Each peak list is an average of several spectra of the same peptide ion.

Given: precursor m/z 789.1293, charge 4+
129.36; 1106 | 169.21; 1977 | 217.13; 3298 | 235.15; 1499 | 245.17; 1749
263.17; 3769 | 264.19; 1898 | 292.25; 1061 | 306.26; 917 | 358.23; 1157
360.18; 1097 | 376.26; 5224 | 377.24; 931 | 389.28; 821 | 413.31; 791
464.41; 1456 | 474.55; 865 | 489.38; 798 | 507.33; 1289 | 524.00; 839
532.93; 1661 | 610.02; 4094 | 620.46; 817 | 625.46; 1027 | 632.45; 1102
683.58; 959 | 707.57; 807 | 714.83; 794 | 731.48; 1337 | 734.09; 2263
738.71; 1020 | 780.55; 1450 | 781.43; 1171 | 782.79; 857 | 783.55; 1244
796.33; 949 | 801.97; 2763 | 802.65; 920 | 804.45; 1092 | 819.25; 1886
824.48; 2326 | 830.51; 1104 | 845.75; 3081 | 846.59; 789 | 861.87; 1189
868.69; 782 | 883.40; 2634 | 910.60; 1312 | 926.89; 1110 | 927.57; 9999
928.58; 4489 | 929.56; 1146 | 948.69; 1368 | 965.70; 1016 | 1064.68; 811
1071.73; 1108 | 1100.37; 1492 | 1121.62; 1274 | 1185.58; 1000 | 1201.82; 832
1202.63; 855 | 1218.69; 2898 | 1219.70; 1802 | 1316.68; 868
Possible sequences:
- FDLMLM[Oxidation]GMGPDGHVASLFPGHPVVNENQK - medium, 65%
- FDLMLMGM[Oxidation]GPDGHVASLFPGHPVVNENQK - very low, 30%
Identified fragments for the leading candidate:
a2	235.15
b2-H2O	245.17
b2	263.17
b3-H2O	358.23
b3	376.26
b3 iso1	377.24
y3	389.28
y8++	464.41
b4-H2O	489.38
b4	507.33
y9++	532.93
y11++	610.02
b5	620.46
y5	632.45
y12++	683.58
y20+++	714.83
y6	731.48
y21+++	734.09
y14++	783.55
y15++	819.25
b7	824.48
y7	830.51
y24+++	845.75
y16++	868.69
y25+++	883.40
y26+++	926.89
y8	927.57
y8 iso1	928.58
y18++	965.70
y9	1064.68
y20++	1071.73
y21++	1100.37
y10	1121.62
y11	1218.69
y11 iso1	1219.70

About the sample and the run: The sample material stems from Zea mays. MS2 fragmentation method: HCD. MS2 resolution: low (0.5 m/z tolerance).